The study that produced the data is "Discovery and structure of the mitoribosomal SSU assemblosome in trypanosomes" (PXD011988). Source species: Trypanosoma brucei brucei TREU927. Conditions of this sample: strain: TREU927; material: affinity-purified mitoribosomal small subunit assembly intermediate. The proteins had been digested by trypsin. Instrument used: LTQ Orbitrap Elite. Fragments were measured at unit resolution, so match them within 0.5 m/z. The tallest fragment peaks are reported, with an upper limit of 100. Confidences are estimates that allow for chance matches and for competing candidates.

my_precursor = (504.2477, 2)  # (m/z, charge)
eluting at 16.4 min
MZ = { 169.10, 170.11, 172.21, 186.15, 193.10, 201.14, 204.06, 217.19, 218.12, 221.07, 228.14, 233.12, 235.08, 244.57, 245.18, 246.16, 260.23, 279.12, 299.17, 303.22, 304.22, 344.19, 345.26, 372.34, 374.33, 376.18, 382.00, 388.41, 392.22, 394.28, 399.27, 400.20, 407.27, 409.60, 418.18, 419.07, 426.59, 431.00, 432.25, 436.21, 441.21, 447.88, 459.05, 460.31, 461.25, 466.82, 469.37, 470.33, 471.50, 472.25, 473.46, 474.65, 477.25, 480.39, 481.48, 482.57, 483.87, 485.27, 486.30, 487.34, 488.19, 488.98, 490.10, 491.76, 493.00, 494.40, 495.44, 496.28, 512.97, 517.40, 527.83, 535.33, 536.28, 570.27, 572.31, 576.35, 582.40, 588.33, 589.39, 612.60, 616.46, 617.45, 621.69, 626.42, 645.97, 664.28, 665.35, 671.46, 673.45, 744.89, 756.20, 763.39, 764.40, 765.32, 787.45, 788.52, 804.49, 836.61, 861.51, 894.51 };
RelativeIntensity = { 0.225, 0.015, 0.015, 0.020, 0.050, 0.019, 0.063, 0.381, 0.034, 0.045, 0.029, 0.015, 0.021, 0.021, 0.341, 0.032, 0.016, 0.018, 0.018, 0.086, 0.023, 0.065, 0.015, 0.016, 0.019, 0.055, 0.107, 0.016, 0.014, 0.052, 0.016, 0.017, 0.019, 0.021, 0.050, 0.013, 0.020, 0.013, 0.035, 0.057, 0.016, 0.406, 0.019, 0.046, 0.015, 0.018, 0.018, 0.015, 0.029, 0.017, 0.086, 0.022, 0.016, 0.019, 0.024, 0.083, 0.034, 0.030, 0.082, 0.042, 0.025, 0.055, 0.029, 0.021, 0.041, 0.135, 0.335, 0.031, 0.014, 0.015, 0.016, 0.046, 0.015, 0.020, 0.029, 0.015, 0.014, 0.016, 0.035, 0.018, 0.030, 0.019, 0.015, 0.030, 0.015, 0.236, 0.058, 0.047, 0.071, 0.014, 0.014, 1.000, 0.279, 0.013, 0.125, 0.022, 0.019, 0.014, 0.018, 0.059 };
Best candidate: IMVEVC[+57.0215]EK [0.99]
Chemical formula: C42H74N10O14S2
Cleavages seen: 5 of 7
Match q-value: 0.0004
Protein: Spliced leader RNA PSE-promoter transcription factor, putative (Tb07.27M11.650, Q57WR3)
Residues: 85-92
Precursor neutral mass: 1006.481 Da
Stretches of unproven order: C6-K8
Fragment annotation:
217.19 a2
245.18 b2
344.19 b3
418.18 y3-18
419.07 y3-18+i
436.21 y3
447.88 y7(2+)
473.46 b4
474.65 b4+i
495.44 precursor-18(2+)
535.33 y4
536.28 y4+i
572.31 b5
664.28 y5
665.35 y5+i
763.39 y6
764.40 y6+i
894.51 y7